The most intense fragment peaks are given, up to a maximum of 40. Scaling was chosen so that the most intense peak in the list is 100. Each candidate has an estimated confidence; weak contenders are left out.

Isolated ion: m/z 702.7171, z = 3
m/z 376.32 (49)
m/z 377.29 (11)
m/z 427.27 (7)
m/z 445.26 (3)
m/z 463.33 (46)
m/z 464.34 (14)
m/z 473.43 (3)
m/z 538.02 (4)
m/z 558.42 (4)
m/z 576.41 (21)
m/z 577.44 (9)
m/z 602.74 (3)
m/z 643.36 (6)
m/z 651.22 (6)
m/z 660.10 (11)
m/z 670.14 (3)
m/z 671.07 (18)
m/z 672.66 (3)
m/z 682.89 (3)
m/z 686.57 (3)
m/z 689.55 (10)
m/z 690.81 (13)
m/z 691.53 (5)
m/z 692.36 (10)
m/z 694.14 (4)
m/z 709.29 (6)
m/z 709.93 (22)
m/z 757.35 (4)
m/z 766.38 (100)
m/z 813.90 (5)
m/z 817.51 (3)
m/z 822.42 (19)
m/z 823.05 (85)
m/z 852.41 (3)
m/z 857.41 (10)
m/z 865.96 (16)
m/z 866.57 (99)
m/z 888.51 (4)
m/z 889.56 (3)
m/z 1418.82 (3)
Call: [TMT6plex]-VDAQSSAGEEDVLLSK[TMT6plex]
Estimated probability: 99%
Error: +1.8 ppm
Matched intensity: 54%
Cleavages seen: 10 of 15
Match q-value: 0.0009
Organism: Homo sapiens
Precursor neutral mass: 2105.129 Da
Identified fragments: 376.32 is y1, 463.33 is y2, 576.41 is y3, 689.55 is y4, 643.36 is b4, 817.51 is b6, 888.51 is b7, 473.43 is b8(2+), 538.02 is b9(2+), 660.10 is b11(2+), 709.29 is b12(2+), 766.38 is b13(2+), 822.42 is b14(2+), 865.96 is b15(2+), 558.42 is y3-H2O, 427.27 is b2-NH3, 857.41 is b15-H2O(2+) or b15-NH3(2+), 377.29 is y1 iso1, 464.34 is y2 iso1, 577.44 is y3 iso1

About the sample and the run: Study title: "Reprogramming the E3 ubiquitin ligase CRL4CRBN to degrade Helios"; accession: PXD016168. Derived from Homo sapiens. Recorded for this sample: run type: fraction series; strain: Jurkat; material: cells; health: T-cell acute lymphoblastic leukemia cell line; time: 4 hours; tmt channels: vehicle (DMSO) x3, ALV1 1 µM, ALV2 1 µM; fraction: 22. Proteolytic enzyme: trypsin. These are CID spectra acquired on Orbitrap Fusion Lumos. Expect fragment mass errors of up to 0.5 m/z.